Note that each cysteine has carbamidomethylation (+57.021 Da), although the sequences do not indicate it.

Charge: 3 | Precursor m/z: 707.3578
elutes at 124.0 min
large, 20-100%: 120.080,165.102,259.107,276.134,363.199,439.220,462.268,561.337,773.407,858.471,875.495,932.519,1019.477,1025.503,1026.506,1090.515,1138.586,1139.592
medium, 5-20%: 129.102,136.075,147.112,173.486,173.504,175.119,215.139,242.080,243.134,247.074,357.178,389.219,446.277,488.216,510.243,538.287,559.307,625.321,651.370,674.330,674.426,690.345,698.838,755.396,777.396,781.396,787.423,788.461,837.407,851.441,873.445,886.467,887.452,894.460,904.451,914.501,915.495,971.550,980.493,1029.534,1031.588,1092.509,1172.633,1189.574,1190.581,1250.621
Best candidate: no confident match

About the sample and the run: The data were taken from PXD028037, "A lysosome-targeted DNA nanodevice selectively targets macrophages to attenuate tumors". Sample source (organism): Mus musculus. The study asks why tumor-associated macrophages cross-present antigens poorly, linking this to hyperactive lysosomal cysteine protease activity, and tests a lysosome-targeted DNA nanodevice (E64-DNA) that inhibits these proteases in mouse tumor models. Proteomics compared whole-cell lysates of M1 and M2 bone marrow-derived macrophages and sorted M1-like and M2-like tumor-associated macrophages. The proteins were cleaved with trypsin. Tandem mass spectra were obtained on Orbitrap Fusion Lumos by means of HCD fragmentation.